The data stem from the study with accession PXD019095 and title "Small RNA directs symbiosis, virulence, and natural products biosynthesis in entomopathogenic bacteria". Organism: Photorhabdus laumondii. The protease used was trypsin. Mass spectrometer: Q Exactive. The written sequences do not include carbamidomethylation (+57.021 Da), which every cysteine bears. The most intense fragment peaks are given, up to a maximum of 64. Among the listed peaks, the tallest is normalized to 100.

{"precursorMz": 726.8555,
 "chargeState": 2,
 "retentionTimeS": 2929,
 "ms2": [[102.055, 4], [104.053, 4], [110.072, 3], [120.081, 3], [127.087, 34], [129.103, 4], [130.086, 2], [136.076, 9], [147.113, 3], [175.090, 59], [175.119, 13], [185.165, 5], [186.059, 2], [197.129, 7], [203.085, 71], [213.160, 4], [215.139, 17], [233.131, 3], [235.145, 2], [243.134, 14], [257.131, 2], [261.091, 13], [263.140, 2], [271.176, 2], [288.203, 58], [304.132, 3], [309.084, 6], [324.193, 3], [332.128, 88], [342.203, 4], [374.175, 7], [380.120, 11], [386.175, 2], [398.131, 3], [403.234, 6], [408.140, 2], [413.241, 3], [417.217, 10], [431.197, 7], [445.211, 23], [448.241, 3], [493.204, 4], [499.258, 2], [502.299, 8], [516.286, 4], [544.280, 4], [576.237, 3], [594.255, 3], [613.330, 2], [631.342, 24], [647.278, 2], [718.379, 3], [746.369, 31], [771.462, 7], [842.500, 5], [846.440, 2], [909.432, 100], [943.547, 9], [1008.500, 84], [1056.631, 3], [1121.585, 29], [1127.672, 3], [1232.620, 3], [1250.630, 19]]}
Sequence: AMEIVYDEVDLR
Confidence: very strong, 99%
Modifications: none; Molecular formula: C63H101N15O22S; Theoretical neutral mass: 1451.6966 Da; Backbone bonds with an ion: 10 of 11; Organism: Photorhabdus laumondii
What each peak is:
102.055: E immonium
104.053: M immonium
136.076: Y immonium
175.090: a2
175.119: y1
185.165: IV-CO internal
203.085: b2
213.160: IV internal
215.139: EI-CO internal
235.145: VY-CO internal
243.134: EI internal
261.091: ME internal
263.140: VY internal
271.176: y2-NH3
288.203: y2
304.132: a3
324.193: EIV-H2O internal
332.128: b3
342.203: EIV internal
374.175: MEI internal
403.234: y3
408.140: YDE internal
417.217: a4
445.211: b4
502.299: y4
516.286: a5
544.280: b5
613.330: y5-H2O
631.342: y5
746.369: y6
909.432: y7
1008.500: y8
1121.585: y9
1232.620: y10-H2O
1250.630: y10